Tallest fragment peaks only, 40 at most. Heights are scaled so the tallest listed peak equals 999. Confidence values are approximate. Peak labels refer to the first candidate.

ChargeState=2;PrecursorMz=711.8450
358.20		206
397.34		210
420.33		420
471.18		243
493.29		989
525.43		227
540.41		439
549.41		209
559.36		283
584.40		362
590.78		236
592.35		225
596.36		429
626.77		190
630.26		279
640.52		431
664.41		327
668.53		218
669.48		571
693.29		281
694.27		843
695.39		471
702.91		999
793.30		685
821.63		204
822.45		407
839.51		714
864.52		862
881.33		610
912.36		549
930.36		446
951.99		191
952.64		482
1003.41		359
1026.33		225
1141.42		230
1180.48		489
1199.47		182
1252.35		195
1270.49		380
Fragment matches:
420.33,y4
549.41,y5 +E
664.41,y6 +D
793.30,y7 +E
397.34,y7^2
864.52,y8 +A
626.77,y11^2 +SDW
559.36,b5
630.26,b6 +A
1003.41,b9 +EDE
1199.47,b11 +PV
1270.49,b12 +A
1252.35,y11 or b12-H2O
702.91,p-H2O^2
Match: GLSDWAEDEPVAK(+6)
Match probability: 99%
Competing matches: none close
Modifications: a heavy SILAC label on K13
Explained intensity: 34%
Protein match: Aldehyde dehydrogenase, dimeric NADP-preferring (Aldh3a1, P47739)
Precursor neutral mass: 1421.675 Da

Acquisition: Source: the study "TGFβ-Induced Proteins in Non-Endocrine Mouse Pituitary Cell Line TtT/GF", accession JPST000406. The origin of the sample is Mus musculus. Recorded for this sample: strain: TtT/GF; material: cultured cells; silac mix: vehicle (light) and SB431542 TGFβ receptor I inhibitor (heavy); fraction: fraction 1. Proteins were cut into peptides with trypsin. Run on LTQ Orbitrap. Expect fragment mass errors of up to 0.5 m/z.